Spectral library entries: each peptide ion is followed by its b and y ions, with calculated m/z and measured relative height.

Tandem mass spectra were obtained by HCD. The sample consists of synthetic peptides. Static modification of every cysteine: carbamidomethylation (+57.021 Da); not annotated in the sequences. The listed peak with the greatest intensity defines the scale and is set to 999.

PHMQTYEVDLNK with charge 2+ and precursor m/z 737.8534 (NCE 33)
147.113 : 186 <y1>; 235.119 : 999 <b2>; 261.156 : 285 <y2>; 366.159 : 95 <b3>; 374.240 : 147 <y3>
489.267 : 125 <y4>; 494.218 : 33 <b4>; 588.335 : 81 <y5>; 595.266 : 47 <b5>; 689.327 : 249 <y11++>
717.378 : 49 <y6>; 758.329 : 49 <b6>; 880.441 : 66 <y7>; 887.372 : 125 <b7>; 981.489 : 91 <y8>
986.440 : 84 <b8>; 1101.467 : 193 <b9>; 1109.547 : 139 <y9>; 1214.551 : 59 <b10>; 1240.588 : 286 <y10>

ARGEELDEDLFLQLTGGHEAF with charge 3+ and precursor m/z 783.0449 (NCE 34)
166.086 : 145 <y1>; 228.146 : 21 <b2>; 237.123 : 24 <y2>; 328.672 : 7 <b6++>; 359.661 : 5 <y7++>
366.166 : 6 <y3>; 386.185 : 18 <b7++>; 414.210 : 39 <b4>; 450.707 : 24 <b8++>; 503.225 : 89 <y4>
508.220 : 120 <b9++>; 543.252 : 91 <b5>; 560.246 : 53 <y5>; 564.762 : 54 <b10++>; 617.268 : 146 <y6>
638.296 : 18 <b11++>; 656.336 : 122 <b6>; 694.838 : 11 <b12++>; 718.315 : 239 <y7>; 771.363 : 245 <b7>
815.410 : 18 <b14++>; 831.400 : 175 <y8>; 900.406 : 84 <b8>; 959.458 : 78 <y9>; 991.484 : 17 <b18++>
1015.433 : 999 <b9>; 1031.984 : 15 <y18++>; 1056.006 : 32 <b19++>; 1072.542 : 92 <y10>; 1091.524 : 17 <b20++>
1128.517 : 602 <b10>; 1219.611 : 39 <y11>; 1275.585 : 450 <b11>; 1388.669 : 111 <b12>; 1516.728 : 54 <b13>
1629.812 : 11 <b14>; 1844.902 : 10 <b17>

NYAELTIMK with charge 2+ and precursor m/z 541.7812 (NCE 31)
147.113 : 999 <y1>; 278.114 : 232 <b2>; 278.153 : 332 <y2>; 303.188 : 33 <y5++>; 349.151 : 171 <b3>
391.237 : 116 <y3>; 478.193 : 18 <b4>; 492.285 : 225 <y4>; 605.369 : 134 <y5>; 734.412 : 273 <y6>
805.449 : 755 <y7>; 936.450 : 5 <b8>; 968.512 : 19 <y8>

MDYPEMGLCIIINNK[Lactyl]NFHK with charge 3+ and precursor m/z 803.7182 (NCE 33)
147.113 : 287 <y1>; 247.075 : 999 <b2>; 284.172 : 213 <y2>; 410.138 : 181 <b3>; 431.240 : 162 <y3>
487.246 : 74 <y7++>; 543.788 : 56 <y8++>; 545.283 : 233 <y4>; 745.399 : 127 <y5>; 859.442 : 290 <y6>
973.485 : 895 <y7>; 1082.040 : 208 <y17++>; 1086.569 : 943 <y8>; 1199.653 : 735 <y9>; 1312.737 : 433 <y10>

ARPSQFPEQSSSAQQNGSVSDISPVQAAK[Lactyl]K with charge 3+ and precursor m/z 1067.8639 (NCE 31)
147.113 : 89 <y1>; 228.146 : 350 <b2>; 347.229 : 245 <y2>; 407.245 : 68 <y7++>; 412.230 : 22 <b4>
418.266 : 191 <y3>; 450.761 : 108 <y8++>; 457.230 : 80 <b8++>; 489.303 : 209 <y4>; 540.289 : 233 <b5>
564.775 : 26 <b10++>; 617.362 : 122 <y5>; 651.807 : 78 <b12++>; 687.357 : 771 <b6>; 716.430 : 8 <y6>
751.355 : 129 <b14++>; 784.410 : 91 <b7>; 813.483 : 820 <y7>; 815.384 : 179 <b15++>; 850.944 : 48 <y16++>
872.406 : 177 <b16++>; 900.515 : 724 <y8>; 900.917 : 22 <b17++>; 913.453 : 125 <b8>; 914.974 : 23 <y17++>
944.433 : 356 <b18++>; 993.967 : 26 <b19++>; 1013.599 : 161 <y9>; 1037.524 : 5 <y20++>; 1041.511 : 368 <b9>
1094.996 : 21 <b21++>; 1128.543 : 95 <b10>; 1128.626 : 344 <y10>; 1195.054 : 48 <b23++>; 1215.658 : 999 <y11>
1258.117 : 31 <y24++>; 1302.607 : 121 <b12>; 1314.726 : 159 <y12>; 1373.644 : 198 <b13>; 1401.758 : 28 <y13>
1458.780 : 187 <y14>; 1501.703 : 81 <b14>; 1572.823 : 91 <y15>; 1629.762 : 54 <b15>; 1700.881 : 15 <y16>
1899.977 : 13 <y18>